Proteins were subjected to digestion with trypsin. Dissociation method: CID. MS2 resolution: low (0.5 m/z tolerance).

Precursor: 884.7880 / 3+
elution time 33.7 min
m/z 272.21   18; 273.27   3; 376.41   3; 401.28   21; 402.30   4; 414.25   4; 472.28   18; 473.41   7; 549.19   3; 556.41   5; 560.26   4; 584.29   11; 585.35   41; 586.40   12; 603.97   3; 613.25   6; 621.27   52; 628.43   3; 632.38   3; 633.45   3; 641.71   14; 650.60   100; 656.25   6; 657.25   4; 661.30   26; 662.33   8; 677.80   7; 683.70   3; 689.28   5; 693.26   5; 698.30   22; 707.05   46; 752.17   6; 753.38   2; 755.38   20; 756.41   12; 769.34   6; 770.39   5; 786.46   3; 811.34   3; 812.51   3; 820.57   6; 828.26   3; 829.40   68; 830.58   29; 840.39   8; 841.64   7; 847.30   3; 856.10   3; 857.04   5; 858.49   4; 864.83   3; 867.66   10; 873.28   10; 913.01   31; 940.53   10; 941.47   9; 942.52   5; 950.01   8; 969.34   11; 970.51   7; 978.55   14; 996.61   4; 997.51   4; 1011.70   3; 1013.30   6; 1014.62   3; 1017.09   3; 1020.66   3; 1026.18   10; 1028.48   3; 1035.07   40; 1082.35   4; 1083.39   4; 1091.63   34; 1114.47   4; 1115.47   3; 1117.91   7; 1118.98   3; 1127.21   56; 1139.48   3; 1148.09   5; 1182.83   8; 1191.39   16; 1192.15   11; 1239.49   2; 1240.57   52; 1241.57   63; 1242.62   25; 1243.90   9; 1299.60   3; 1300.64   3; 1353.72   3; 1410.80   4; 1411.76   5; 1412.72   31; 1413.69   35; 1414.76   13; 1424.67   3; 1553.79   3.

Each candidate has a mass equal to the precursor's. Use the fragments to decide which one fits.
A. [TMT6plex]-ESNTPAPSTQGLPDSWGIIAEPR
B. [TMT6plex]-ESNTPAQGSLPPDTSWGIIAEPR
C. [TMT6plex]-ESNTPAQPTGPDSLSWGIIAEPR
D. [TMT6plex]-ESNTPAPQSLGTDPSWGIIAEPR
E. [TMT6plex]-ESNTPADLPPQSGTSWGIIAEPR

Which one? A, [TMT6plex]-ESNTPAPSTQGLPDSWGIIAEPR.

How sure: 99%
Assigned peaks: 272.21 (y2+), 401.28 (y3+), 402.30 (y3+ M+1), 472.28 (y4+), 473.41 (y4+ M+1), 560.26 (b3+), 585.35 (y5+), 586.40 (y5+ M+1), 621.27 (y11++), 650.60 (b11++), 661.30 (b4+), 662.33 (b4+ M+1), 707.05 (b12++), 755.38 (y7+ or b13++), 820.57 (y15++), 829.40 (b6+), 830.58 (b6+ M+1), 940.53 (b16-H2O++), 941.47 (y8+), 942.52 (y8+ M+1), 1028.48 (y9+), 1114.47 (b9+), 1115.47 (b9+ M+1), 1191.39 (b21++), 1240.57 (y11+), 1299.60 (b11+), 1300.64 (b11+ M+1), 1353.72 (y12+), 1410.80 (y13+), 1412.72 (b12+), 1413.69 (b12+ M+1)